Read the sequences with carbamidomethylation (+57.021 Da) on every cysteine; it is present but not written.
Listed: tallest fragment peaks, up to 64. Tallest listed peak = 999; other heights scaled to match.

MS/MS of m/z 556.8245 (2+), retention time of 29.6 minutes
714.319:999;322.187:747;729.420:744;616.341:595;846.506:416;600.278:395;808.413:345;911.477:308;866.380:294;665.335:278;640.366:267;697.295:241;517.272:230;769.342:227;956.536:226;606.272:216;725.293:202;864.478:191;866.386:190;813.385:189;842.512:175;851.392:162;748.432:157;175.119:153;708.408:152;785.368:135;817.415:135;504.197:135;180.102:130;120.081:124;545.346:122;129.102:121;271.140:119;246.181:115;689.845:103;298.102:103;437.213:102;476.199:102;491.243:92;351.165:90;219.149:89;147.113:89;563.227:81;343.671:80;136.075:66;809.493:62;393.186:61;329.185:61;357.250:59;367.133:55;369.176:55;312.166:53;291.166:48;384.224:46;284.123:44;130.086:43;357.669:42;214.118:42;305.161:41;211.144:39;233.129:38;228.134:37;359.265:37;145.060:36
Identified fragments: y_1+ (175.119), y_5+ (517.272), y_6+ (616.341), y_7+ (729.420), y_8+ (842.512), b_3+ (271.140), b_4+ (384.224), y_3-NH3+ (312.166), b_9-NH3+ (864.478), a_2+ (129.102)
Call: GVNLLVSTPGR
Probability: 99%
Mods: none; Chemical formula: C48H85N15O15; Protein: ATP-dependent RNA helicase (CHLRE_07g314900v5, A0A2K3DIM4); Protein positions: 356-366; Organism: Chlamydomonas reinhardtii

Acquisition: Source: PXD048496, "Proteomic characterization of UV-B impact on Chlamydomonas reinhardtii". Species: Chlamydomonas reinhardtii. The sample: material: cells, membrane-enriched pellet; treatment: UV-B; time: 16 h; medium: High Salt Medium. Protease: trypsin. Instrument | Q Exactive HF.